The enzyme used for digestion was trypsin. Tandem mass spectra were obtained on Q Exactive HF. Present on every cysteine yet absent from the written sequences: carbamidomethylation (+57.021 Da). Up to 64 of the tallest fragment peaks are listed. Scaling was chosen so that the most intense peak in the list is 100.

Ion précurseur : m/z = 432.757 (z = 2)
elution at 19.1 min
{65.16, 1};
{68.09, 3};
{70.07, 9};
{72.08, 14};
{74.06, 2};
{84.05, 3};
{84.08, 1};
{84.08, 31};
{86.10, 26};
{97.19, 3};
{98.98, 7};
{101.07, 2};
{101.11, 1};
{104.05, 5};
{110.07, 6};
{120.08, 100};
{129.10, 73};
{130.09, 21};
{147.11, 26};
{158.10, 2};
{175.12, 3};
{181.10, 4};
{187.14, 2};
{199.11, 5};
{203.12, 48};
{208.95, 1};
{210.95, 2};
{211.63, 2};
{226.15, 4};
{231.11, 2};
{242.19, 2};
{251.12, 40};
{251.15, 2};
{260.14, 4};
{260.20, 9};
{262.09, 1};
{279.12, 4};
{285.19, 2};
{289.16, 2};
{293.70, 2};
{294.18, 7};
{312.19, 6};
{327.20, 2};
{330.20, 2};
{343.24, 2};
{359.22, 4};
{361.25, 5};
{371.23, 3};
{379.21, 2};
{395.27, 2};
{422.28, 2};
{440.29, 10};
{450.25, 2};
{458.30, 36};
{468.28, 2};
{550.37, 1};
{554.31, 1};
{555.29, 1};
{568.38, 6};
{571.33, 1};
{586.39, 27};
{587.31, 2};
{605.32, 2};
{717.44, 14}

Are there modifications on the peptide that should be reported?
Nope.

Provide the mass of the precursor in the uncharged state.
By the relation M = (m/z − 1.00728) × 2, M is 863.499 Da.

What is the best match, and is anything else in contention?
FMKPTLK (prob. 99%)

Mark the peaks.
70.07: immonium P | 74.06: immonium T | 84.08: immonium K-NH3 | 86.10: immonium L/I | 101.11: immonium K | 104.05: immonium M | 120.08: immonium F | 129.10: y1-H2O | 130.09: y1-NH3 | 147.11: y1 | 181.10: internal PT-H2O | 199.11: internal PT | 226.15: internal KP | 242.19: y2-H2O | 251.12: a2 | 260.14: internal MK | 260.20: y2 | 279.12: b2 | 285.19: y5-NH3++ | 293.70: y5++ | 294.18: internal PTL-H2O | 312.19: internal PTL | 327.20: internal KPT | 343.24: y3-H2O | 359.22: y6++ | 361.25: y3 | 440.29: y4-H2O | 458.30: y4 | 568.38: y5-H2O | 586.39: y5 | 605.32: b5 | 717.44: y6

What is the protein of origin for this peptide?
Troponin I (TpnI, A0A7D5FIJ8, Locusta migratoria), residues 138 to 144.

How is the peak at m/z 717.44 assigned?
That peak, m/z 717.44, is y6: the last 6 residues (MKPTLK), charge 1+.

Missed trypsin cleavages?
No missed cleavages.

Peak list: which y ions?
y1, y2, y3, y4, y5 and y6.